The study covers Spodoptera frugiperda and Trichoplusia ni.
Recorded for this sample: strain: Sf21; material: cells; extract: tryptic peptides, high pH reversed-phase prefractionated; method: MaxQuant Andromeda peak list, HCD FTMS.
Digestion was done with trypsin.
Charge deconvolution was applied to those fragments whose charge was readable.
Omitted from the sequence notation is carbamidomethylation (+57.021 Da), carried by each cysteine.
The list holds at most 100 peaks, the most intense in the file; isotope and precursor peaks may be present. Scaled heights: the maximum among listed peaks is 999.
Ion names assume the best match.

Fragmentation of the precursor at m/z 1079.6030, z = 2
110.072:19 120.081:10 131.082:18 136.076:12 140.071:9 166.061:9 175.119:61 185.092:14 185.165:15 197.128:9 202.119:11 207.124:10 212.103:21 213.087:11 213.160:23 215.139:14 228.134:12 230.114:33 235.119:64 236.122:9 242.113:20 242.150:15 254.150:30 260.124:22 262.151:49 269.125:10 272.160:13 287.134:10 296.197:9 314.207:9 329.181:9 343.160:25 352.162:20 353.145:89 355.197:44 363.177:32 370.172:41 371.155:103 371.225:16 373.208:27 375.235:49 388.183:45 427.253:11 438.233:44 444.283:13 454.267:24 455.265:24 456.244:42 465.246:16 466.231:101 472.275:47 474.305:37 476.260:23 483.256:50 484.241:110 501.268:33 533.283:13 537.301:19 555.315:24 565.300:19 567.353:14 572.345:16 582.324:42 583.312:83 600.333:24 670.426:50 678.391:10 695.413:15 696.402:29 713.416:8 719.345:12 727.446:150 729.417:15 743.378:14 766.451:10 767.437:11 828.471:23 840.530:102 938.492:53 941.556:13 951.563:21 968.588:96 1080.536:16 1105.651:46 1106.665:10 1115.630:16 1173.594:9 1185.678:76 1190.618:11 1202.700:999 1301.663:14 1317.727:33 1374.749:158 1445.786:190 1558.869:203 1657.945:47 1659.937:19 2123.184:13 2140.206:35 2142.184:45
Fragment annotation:
* 175.119 = y1
* 262.151 = y2
* 375.235 = y3
* 474.305 = y4
* 670.426 = y6
* 727.446 = y7
* 840.530 = y8
* 968.588 = y9
* 1105.651 = y10
* 1202.700 = y11
* 1317.727 = y12
* 1374.749 = y13
* 1445.786 = y14
* 1558.869 = y15
* 1657.945 = y16
* 230.114 = b2
* 287.134 = b3
* 388.183 = b4
* 501.268 = b5
* 600.333 = b6
* 713.416 = b7
* 1190.618 = b12
* 951.563 = y9-NH3
* 1185.678 = y11-NH3
* 212.103 = b2-H2O
* 213.087 = b2-NH3
* 269.125 = b3-H2O
* 370.172 = b4-H2O
* 371.155 = b4-NH3
* 483.256 = b5-H2O
* 484.241 = b5-NH3
* 582.324 = b6-H2O
* 583.312 = b6-NH3
* 695.413 = b7-H2O
* 766.451 = b8-H2O
* 767.437 = b8-NH3
* 938.492 = b10-H2O
* 1173.594 = b12-NH3
* 202.119 = a2
* 185.165 = internal LV-CO
* 197.128 = internal PV
* 207.124 = internal PH-CO
* 213.160 = internal LV
* 215.139 = internal TL
* 235.119 = internal PH
* 242.113 = internal TGT-H2O
* 242.150 = internal QL
* 254.150 = internal GPV
* 260.124 = internal TGT
* 272.160 = internal GTL
* 296.197 = internal PVV
* 314.207 = internal TLV
* 363.177 = internal PHQ
* 373.208 = internal TGTL
* 476.260 = internal PHQL
* 533.283 = internal PHQLG
* 110.072 = imm. H
* 236.122 = internal PH M+1
Candidate: QTGTLVLAGDPHQLGPVVISR
Estimated confidence: 0.99
Close rivals: none
PTMs: none
Error: +0.4 ppm
Intensity explained: 78%
Cleavages seen: 18 of 20
Order not fixed by the main ion series: Q1-T2, P16-V17